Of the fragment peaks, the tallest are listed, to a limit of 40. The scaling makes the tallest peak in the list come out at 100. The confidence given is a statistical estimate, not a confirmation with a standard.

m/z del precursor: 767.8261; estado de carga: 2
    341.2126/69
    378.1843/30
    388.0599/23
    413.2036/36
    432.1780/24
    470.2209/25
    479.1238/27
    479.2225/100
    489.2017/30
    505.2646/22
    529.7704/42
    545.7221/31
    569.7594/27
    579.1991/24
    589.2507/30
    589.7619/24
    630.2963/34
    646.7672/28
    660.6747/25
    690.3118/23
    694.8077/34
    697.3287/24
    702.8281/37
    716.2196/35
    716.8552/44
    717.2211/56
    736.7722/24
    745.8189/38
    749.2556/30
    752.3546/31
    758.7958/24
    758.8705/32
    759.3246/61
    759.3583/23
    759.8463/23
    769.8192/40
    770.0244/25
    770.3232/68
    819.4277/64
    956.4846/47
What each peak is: 479.22 = y4, 819.43 = y7 +VQL, 956.48 = y8 +H, 630.30 = y11^2 +SDT, 716.22 = b6, 341.21 = internal VQL
Possible identities:
1. DC(+57.02)SDTHVQLTC(+57.02)AK - 80%
2. anything else - 20%
Measured neutral mass: 1533.638 Da

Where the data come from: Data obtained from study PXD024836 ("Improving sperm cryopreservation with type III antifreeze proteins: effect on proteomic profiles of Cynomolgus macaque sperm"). Cleavage enzyme: trypsin. The peptides were measured on timsTOF Pro.